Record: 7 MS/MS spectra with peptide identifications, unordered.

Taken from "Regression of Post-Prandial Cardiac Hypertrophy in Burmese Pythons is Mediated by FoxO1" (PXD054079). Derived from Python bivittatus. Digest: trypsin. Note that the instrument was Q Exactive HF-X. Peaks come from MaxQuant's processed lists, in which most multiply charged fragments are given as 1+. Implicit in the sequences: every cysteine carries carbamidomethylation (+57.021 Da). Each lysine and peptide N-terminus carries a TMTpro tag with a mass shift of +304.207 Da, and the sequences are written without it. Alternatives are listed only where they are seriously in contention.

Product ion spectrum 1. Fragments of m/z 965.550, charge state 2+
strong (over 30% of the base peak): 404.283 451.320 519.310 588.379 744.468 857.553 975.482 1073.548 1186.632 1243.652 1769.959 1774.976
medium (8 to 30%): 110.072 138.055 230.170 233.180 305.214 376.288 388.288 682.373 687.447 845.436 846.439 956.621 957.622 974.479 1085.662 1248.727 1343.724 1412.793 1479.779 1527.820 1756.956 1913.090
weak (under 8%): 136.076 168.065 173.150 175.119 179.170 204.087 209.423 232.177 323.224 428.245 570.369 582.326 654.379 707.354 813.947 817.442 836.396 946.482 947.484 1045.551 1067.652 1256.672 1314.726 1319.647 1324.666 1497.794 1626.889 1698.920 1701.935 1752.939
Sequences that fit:
1) VDYYEVLGVHK [almost certain]
Theoretical neutral mass: 1929.0857 Da
Protein: DnaJ homolog subfamily B member 6 isoform X1 (DNAJB6, A0A9F2PLN2)
Annotated peaks: 451.320 -> y1, 588.379 -> y2, 687.447 -> y3, 744.468 -> y4, 857.553 -> y5, 956.621 -> y6, 1085.662 -> y7, 1248.727 -> y8, 404.283 -> b1, 519.310 -> b2, 682.373 -> b3, 845.436 -> b4, 974.479 -> b5, 1073.548 -> b6, 1186.632 -> b7, 1243.652 -> b8, 1479.779 -> b10, 570.369 -> y2-H2O, 1067.652 -> y7-H2O, 376.288 -> a1, 654.379 -> a3, 817.442 -> a4, 946.482 -> a5, 1045.551 -> a6, 110.072 -> imm(H), 136.076 -> imm(Y), 305.214 -> whole tag, 975.482 -> b5 M+1

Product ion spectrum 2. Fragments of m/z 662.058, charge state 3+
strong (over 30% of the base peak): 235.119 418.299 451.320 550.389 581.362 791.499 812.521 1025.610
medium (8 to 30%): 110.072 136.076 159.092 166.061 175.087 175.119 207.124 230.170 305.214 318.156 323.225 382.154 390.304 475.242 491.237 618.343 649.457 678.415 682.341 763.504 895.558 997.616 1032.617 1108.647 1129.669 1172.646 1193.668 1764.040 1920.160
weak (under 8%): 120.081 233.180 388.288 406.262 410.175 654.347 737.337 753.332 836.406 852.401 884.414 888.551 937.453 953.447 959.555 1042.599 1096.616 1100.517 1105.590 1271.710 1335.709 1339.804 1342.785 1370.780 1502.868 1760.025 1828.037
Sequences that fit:
1) IYPLPHM[Oxidation]YVVK [almost certain]
Theoretical neutral mass: 1983.1513 Da
Protein: Succinate dehydrogenase [ubiquinone] iron-sulfur subunit, mitochondrial (SDHB, A0A9F2R9W7)
Annotated peaks: 451.320 -> y1, 550.389 -> y2, 649.457 -> y3, 812.521 -> y4, 959.555 -> y5, 1096.616 -> y6, 1193.668 -> y7, 418.299 -> b1, 581.362 -> b2, 678.415 -> b3, 791.499 -> b4, 888.551 -> b5, 1025.610 -> b6, 1172.646 -> b7, 1335.709 -> b8, 895.558 -> y5-CH4SO, 1032.617 -> y6-CH4SO, 1129.669 -> y7-CH4SO, 1339.804 -> y9-CH4SO, 1502.868 -> y10-CH4SO, 1108.647 -> b7-CH4SO, 1271.710 -> b8-CH4SO, 1370.780 -> b9-CH4SO, 390.304 -> a1, 763.504 -> a4, 997.616 -> a6, 207.124 -> PH-CO internal, 235.119 -> PH internal, 382.154 -> PHM[Oxidation] internal, 410.175 -> M[Oxidation]YV internal, 110.072 -> imm(H), 136.076 -> imm(Y), 305.214 -> whole tag

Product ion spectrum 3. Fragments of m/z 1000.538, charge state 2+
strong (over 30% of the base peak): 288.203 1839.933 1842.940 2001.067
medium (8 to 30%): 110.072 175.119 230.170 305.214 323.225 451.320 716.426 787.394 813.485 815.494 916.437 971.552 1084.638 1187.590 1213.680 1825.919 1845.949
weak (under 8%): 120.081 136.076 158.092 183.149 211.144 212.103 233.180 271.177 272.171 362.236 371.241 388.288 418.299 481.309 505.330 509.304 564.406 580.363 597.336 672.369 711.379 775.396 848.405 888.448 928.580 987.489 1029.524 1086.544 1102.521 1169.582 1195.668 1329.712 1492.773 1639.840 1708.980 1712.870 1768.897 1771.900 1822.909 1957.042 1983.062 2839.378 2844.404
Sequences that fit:
1) GFYDEIGTPLLSDIR [almost certain]
Theoretical neutral mass: 1999.0587 Da
Protein: Inter-alpha-trypsin inhibitor heavy chain H5 (ITIH5, A0A9F2R0T4)
Annotated peaks: 175.119 -> y1, 288.203 -> y2, 716.426 -> y6, 813.485 -> y7, 971.552 -> y9, 1084.638 -> y10, 1213.680 -> y11, 362.236 -> b1, 509.304 -> b2, 672.369 -> b3, 787.394 -> b4, 916.437 -> b5, 1029.524 -> b6, 1086.544 -> b7, 1187.590 -> b8, 1712.870 -> b13, 158.092 -> y1-NH3, 271.177 -> y2-NH3, 1195.668 -> y11-H2O, 1169.582 -> b8-H2O, 481.309 -> a2, 888.448 -> a5, 120.081 -> imm(F), 136.076 -> imm(Y), 305.214 -> whole tag

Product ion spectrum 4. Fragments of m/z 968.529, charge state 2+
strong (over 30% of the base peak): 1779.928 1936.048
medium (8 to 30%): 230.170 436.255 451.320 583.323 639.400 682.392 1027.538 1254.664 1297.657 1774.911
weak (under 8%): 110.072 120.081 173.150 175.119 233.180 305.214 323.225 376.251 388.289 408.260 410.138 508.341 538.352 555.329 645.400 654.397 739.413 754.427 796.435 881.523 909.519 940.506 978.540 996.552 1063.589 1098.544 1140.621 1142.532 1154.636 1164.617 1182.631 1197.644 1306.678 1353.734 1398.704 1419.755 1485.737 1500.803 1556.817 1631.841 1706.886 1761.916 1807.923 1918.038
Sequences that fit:
1) MFVGGLSWDTSK [almost certain]
Theoretical neutral mass: 1935.0421 Da
Protein: Heterogeneous nuclear ribonucleoprotein A/B (HNRNPAB, A0A9F2KWS6)
Annotated peaks: 451.320 -> y1, 538.352 -> y2, 639.400 -> y3, 754.427 -> y4, 940.506 -> y5, 1027.538 -> y6, 1140.621 -> y7, 1197.644 -> y8, 1254.664 -> y9, 1353.734 -> y10, 1500.803 -> y11, 436.255 -> b1, 583.323 -> b2, 682.392 -> b3, 739.413 -> b4, 796.435 -> b5, 909.519 -> b6, 996.552 -> b7, 1182.631 -> b8, 1297.657 -> b9, 1398.704 -> b10, 1485.737 -> b11, 978.540 -> b7-H2O, 1164.617 -> b8-H2O, 408.260 -> a1, 555.329 -> a2, 654.397 -> a3, 881.523 -> a6, 1154.636 -> a8, 1936.048 -> p, 120.081 -> imm(F), 305.214 -> whole tag

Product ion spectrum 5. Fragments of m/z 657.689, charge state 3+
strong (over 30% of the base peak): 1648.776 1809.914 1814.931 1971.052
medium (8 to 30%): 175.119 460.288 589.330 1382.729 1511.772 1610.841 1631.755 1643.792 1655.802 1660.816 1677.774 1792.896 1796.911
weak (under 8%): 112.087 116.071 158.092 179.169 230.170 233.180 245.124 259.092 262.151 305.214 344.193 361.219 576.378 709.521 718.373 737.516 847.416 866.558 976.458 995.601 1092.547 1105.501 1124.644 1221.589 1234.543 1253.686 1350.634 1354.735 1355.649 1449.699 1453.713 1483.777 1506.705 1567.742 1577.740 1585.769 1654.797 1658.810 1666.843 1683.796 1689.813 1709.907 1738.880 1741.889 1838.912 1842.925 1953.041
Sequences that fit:
1) KEEEEEEVVSR [almost certain]
Theoretical neutral mass: 1970.0453 Da
Protein: Matrix-remodeling-associated protein 7 isoform X1 (MXRA7, A0A9F2WC86)
Annotated peaks: 175.119 -> y1, 262.151 -> y2, 361.219 -> y3, 460.288 -> y4, 589.330 -> y5, 718.373 -> y6, 847.416 -> y7, 976.458 -> y8, 1105.501 -> y9, 1234.543 -> y10, 737.516 -> b1, 866.558 -> b2, 995.601 -> b3, 1124.644 -> b4, 1253.686 -> b5, 1382.729 -> b6, 1511.772 -> b7, 1610.841 -> b8, 1709.907 -> b9, 158.092 -> y1-NH3, 245.124 -> y2-NH3, 344.193 -> y3-NH3, 709.521 -> a1, 1354.735 -> a6, 1483.777 -> a7, 1971.052 -> p, 112.087 -> imm(R-NH3), 305.214 -> whole tag

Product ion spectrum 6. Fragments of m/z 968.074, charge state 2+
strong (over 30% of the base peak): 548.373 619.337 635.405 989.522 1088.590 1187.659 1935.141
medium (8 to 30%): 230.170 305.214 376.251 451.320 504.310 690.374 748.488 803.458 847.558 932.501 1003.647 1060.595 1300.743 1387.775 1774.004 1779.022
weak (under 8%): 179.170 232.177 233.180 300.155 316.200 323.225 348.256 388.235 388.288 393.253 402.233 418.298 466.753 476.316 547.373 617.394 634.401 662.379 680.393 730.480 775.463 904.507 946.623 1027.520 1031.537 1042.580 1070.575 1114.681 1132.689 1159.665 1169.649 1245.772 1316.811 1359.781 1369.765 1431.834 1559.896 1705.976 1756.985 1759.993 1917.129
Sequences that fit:
1) AQDALEGVVLSPK [almost certain]
Theoretical neutral mass: 1934.1334 Da
Protein: ATPase family AAA domain-containing protein 3A (ATAD3A, A0A9F5ILT0)
Annotated peaks: 451.320 -> y1, 548.373 -> y2, 635.405 -> y3, 748.488 -> y4, 847.558 -> y5, 946.623 -> y6, 1003.647 -> y7, 1132.689 -> y8, 1245.772 -> y9, 1316.811 -> y10, 1431.834 -> y11, 1559.896 -> y12, 376.251 -> b1, 504.310 -> b2, 619.337 -> b3, 690.374 -> b4, 803.458 -> b5, 932.501 -> b6, 989.522 -> b7, 1088.590 -> b8, 1187.659 -> b9, 1300.743 -> b10, 1387.775 -> b11, 617.394 -> y3-H2O, 730.480 -> y4-H2O, 1114.681 -> y8-H2O, 1070.575 -> b8-H2O, 1169.649 -> b9-H2O, 1369.765 -> b11-H2O, 348.256 -> a1, 476.316 -> a2, 662.379 -> a4, 775.463 -> a5, 904.507 -> a6, 1060.595 -> a8, 1159.665 -> a9, 1359.781 -> a11, 1935.141 -> p, 300.155 -> DAL internal, 305.214 -> whole tag

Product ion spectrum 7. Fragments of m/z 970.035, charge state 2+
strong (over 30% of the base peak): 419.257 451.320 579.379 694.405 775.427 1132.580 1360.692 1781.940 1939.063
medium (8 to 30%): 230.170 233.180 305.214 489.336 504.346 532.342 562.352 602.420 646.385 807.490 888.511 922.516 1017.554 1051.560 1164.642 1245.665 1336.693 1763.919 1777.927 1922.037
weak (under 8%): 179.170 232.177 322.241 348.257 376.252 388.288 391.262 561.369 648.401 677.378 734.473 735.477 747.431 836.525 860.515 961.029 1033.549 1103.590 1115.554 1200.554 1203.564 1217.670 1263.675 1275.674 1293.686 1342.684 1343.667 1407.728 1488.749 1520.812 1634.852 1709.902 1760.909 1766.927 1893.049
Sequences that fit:
1) NINEIEDLNQK selected as M+1 [highly likely]
Theoretical neutral mass: 1937.0715 Da
Annotated peaks: 451.320 -> y1, 579.379 -> y2, 419.257 -> b1, 532.342 -> b2, 646.385 -> b3, 775.427 -> b4, 888.511 -> b5, 1017.554 -> b6, 1132.580 -> b7, 1245.665 -> b8, 561.369 -> y2-H2O, 562.352 -> y2-NH3, 1033.549 -> y6-NH3, 1275.674 -> y8-NH3, 1115.554 -> b7-NH3, 1342.684 -> b9-NH3, 391.262 -> a1, 504.346 -> a2, 747.431 -> a4, 860.515 -> a5, 1217.670 -> a8, 961.029 -> p-NH3²⁺, 305.214 -> whole tag